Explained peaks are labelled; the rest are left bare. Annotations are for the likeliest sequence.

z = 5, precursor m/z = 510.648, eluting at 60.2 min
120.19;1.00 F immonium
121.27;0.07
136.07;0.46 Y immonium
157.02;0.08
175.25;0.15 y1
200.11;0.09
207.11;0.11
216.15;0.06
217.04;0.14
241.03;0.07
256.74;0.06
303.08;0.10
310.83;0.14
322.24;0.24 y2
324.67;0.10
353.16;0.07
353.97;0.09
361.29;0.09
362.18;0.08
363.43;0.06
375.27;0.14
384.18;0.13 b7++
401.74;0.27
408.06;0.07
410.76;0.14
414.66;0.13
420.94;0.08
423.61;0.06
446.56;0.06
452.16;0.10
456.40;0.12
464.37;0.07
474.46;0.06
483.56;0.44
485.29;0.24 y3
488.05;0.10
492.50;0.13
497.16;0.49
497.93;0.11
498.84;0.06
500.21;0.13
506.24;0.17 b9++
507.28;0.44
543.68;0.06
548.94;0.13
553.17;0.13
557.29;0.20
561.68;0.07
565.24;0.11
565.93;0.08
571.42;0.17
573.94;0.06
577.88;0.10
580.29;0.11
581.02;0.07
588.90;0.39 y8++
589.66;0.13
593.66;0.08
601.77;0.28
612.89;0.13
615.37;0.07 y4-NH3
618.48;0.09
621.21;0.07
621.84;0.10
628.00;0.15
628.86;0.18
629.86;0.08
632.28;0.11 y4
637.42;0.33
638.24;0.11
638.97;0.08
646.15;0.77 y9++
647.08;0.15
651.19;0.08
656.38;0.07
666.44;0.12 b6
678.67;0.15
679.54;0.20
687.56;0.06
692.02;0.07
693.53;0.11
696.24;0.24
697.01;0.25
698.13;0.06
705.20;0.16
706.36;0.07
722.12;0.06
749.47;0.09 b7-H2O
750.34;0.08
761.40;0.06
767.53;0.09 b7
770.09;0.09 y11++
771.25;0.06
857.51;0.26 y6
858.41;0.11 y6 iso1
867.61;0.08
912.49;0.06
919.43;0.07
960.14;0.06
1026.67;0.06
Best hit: EEGGRHTPFFTNYRPQFYFR
Match confidence: 0.99
Molecular formula: C119H161N33O31
Monoisotopic mass: 2548.2036 Da
Explained intensity: 31%
Cleavages seen: 10 of 19
Neutral mass: 2548.204 Da
Stretches of unproven order: E1-H6, P8-F9, F10-T11, Y13-R14, P15-Q16

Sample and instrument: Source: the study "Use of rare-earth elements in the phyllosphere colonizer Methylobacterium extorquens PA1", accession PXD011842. Origin (species): Methylorubrum extorquens PA1. The sample: strain: PA1; material: bacterial cells. Proteolysis was carried out with trypsin. Spectra from Orbitrap Fusion, fragmentation method HCD. Fragments were measured at unit resolution, so match them within 0.5 m/z.